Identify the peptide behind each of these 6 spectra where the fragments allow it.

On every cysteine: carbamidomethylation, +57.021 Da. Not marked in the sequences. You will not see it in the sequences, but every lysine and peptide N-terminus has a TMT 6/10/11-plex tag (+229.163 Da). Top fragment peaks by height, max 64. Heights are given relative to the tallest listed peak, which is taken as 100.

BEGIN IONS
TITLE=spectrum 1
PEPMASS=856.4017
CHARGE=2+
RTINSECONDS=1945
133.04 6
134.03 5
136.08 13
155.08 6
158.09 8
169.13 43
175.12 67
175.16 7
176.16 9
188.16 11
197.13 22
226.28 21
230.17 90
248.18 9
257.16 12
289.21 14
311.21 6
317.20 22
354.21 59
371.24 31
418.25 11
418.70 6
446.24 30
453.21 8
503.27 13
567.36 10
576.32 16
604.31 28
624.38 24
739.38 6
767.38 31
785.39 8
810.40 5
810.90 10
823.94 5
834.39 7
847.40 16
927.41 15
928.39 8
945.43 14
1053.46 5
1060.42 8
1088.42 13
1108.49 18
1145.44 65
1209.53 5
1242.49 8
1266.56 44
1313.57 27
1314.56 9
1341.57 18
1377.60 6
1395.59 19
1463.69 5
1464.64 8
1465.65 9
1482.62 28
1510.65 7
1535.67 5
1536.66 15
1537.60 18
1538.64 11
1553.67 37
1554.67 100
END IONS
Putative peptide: not identified

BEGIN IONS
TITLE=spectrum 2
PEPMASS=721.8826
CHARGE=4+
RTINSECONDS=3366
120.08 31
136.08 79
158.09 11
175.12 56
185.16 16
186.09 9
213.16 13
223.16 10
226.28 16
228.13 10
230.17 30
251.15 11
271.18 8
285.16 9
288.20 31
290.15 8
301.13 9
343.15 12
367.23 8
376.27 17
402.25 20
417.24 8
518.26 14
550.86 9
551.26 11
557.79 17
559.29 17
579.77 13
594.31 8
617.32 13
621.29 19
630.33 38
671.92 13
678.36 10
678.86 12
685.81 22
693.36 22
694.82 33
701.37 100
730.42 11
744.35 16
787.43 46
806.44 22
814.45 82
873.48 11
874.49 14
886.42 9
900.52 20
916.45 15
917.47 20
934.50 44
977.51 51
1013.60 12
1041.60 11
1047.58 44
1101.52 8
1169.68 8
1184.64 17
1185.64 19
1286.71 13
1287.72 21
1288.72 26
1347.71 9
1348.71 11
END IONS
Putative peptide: HYQEEGQGTEVVQGVLLGLVVEDR with an M+1 precursor
How sure: very high
Modified residues: only the fixed ones
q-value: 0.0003
Protein match: Eukaryotic translation initiation factor 3 subunit H (EIF3H, O15372)
Protein positions: 52-75
What each peak is:
- 175.12: y1+
- 290.15: y2+
- 518.26: y4+
- 617.32: y5+
- 787.43: y7+
- 900.52: y8+
- 1013.60: y9+
- 1169.68: y11+
- 367.23: b1+
- 1101.52: b7+
- 551.26: b7++
- 579.77: b8++
- 694.82: b10++
- 744.35: b11++
- 886.42: b14++
- 158.09: y1-NH3+
- 621.29: b9-H2O++
- 685.81: b10-H2O++
- 285.16: int VQG
- 136.08: imm. Y
- 230.17: whole tag

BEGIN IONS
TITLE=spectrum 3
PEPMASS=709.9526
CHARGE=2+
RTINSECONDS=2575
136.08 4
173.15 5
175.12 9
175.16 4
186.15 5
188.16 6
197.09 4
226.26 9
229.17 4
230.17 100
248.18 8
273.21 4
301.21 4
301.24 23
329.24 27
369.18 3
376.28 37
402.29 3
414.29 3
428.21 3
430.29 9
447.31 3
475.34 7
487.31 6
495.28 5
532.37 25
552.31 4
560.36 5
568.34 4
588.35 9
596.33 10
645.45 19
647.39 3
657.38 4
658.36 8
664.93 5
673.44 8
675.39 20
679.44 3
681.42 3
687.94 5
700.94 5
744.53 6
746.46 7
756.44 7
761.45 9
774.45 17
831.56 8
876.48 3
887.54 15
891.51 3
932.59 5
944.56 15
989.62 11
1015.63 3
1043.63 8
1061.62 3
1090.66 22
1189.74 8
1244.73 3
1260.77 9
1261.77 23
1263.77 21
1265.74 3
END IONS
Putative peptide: VTGTSVLGVK
How sure: very high
Modified residues: only the fixed ones
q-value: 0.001
Protein match: Proteasome subunit beta type-4 (PSMB4, P28070)
Protein positions: 51-60
What each peak is:
- 376.28: y1+
- 475.34: y2+
- 532.37: y3+
- 645.45: y4+
- 932.59: y7+
- 989.62: y8+
- 1090.66: y9+
- 329.24: b1+
- 430.29: b2+
- 487.31: b3+
- 588.35: b4+
- 675.39: b5+
- 774.45: b6+
- 887.54: b7+
- 944.56: b8+
- 1043.63: b9+
- 657.38: b5-H2O+
- 756.44: b6-H2O+
- 301.24: a1+
- 402.29: a2+
- 560.36: a4+
- 647.39: a5+
- 746.46: a6+
- 700.94: precursor-H2O++
- 230.17: whole tag

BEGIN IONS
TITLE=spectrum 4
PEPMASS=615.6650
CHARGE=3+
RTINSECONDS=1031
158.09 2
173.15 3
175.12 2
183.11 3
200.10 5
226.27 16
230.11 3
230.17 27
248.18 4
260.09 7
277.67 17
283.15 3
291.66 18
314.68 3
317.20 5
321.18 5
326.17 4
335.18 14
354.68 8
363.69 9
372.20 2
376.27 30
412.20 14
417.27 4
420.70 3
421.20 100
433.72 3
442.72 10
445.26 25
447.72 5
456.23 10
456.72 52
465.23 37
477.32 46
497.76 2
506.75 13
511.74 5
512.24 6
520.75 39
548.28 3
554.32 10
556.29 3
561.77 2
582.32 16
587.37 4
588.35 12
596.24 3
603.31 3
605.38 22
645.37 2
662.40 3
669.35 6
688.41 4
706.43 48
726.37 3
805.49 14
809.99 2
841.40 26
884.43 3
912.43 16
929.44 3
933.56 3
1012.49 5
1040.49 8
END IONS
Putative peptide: SQHSGN[+0.9840]AQVTQTK
How sure: very high
Modified residues: deamidation on N6
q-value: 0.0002
Protein match: ATP-dependent RNA helicase DDX1 (DDX1, Q92499)
Protein positions: 269-281
What each peak is:
- 376.27: y1+
- 477.32: y2+
- 605.38: y3+
- 706.43: y4+
- 805.49: y5+
- 933.56: y6+
- 317.20: b1+
- 445.26: b2+
- 582.32: b3+
- 291.66: b3++
- 669.35: b4+
- 335.18: b4++
- 726.37: b5+
- 363.69: b5++
- 841.40: b6+
- 421.20: b6++
- 912.43: b7+
- 456.72: b7++
- 1040.49: b8+
- 520.75: b8++
- 587.37: y3-H2O+
- 588.35: y3-NH3+
- 688.41: y4-H2O+
- 283.15: b3-NH3++
- 326.17: b4-H2O++
- 354.68: b5-H2O++
- 412.20: b6-H2O++
- 447.72: b7-H2O++
- 511.74: b8-H2O++
- 561.77: b9-NH3++
- 417.27: a2+
- 554.32: a3+
- 1012.49: a8+
- 200.10: int AQ
- 230.11: int TQ
- 260.09: int SGN[+0.9840]
- 230.17: whole tag

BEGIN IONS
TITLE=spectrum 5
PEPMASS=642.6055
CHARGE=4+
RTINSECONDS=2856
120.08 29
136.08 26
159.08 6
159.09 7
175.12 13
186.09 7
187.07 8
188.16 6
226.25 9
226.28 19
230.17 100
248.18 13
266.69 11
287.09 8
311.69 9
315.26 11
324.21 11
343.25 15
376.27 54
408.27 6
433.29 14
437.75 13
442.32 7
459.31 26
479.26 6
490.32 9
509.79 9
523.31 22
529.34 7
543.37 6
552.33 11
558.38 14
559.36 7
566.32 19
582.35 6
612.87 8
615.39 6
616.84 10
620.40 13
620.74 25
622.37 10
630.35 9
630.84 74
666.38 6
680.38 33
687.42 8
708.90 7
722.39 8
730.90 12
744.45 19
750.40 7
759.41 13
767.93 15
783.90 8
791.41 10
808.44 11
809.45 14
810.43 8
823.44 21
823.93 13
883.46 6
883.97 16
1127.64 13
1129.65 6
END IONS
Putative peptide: GDKDGSLEVTGQLGEVM[+15.9949]K with an M+1 precursor
How sure: very high
Modified residues: oxidation on M17
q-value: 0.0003
Protein match: Lon protease homolog, mitochondrial (LONP1, P36776)
Protein positions: 794-811
What each peak is:
- 376.27: y1+
- 523.31: y2+
- 622.37: y3+
- 311.69: y3++
- 808.44: y5+
- 722.39: y16+++
- 437.75: b4++
- 566.32: b7++
- 630.84: b8++
- 680.38: b9++
- 730.90: b10++
- 759.41: b11++
- 823.44: b12++
- 459.31: y2-CH4SO+
- 558.38: y3-CH4SO+
- 744.45: y5-CH4SO+
- 791.41: y5-NH3+
- 809.45: y13-H2O++
- 750.40: b11-H2O++
- 230.17: whole tag

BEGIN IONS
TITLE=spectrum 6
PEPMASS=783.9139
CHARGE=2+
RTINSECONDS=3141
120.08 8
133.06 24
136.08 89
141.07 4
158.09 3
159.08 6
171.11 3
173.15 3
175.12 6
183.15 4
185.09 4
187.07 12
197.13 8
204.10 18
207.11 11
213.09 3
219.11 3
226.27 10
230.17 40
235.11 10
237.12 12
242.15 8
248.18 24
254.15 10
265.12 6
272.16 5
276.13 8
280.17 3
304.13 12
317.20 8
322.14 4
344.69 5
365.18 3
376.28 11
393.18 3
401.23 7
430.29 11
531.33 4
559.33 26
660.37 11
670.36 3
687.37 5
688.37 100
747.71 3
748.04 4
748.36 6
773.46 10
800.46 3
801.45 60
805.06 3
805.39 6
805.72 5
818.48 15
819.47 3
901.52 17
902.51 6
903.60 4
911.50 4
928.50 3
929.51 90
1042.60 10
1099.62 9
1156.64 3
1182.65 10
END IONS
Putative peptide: SLEELQIGTYAN
How sure: very high
Modified residues: only the fixed ones
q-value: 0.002
Protein match: 5'-AMP-activated protein kinase subunit gamma-1 (PRKAG1, P54619)
Protein positions: 192-203
What each peak is:
- 133.06: y1+
- 204.10: y2+
- 317.20: b1+
- 430.29: b2+
- 559.33: b3+
- 688.37: b4+
- 801.45: b5+
- 929.51: b6+
- 1042.60: b7+
- 1099.62: b8+
- 187.07: y2-NH3+
- 748.36: y7-H2O+
- 670.36: b4-H2O+
- 911.50: b6-H2O+
- 1182.65: b9-H2O+
- 531.33: a3+
- 660.37: a4+
- 773.46: a5+
- 901.52: a6+
- 141.07: int GT-H2O
- 159.08: int GT
- 171.11: int IG
- 207.11: int YA-CO
- 235.11: int YA
- 237.12: int TY-CO
- 242.15: int LQ
- 254.15: int IGT-H2O
- 265.12: int TY
- 272.16: int IGT
- 304.13: int GTY-H2O
- 322.14: int GTY
- 393.18: int GTYA
- 136.08: imm. Y
- 230.17: whole tag

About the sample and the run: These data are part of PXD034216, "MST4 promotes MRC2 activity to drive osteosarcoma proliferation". The sample was obtained from Homo sapiens. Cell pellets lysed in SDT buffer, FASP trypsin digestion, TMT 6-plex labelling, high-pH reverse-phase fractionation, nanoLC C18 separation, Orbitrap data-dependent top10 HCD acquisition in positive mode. Experimental condition: strain: SaOS-2; material: osteosarcoma cells; tmt mix: MST4 overexpression and empty vector control, three replicates each. Digestion: trypsin. Instrument used: Orbitrap Fusion. Fragmentation used: HCD.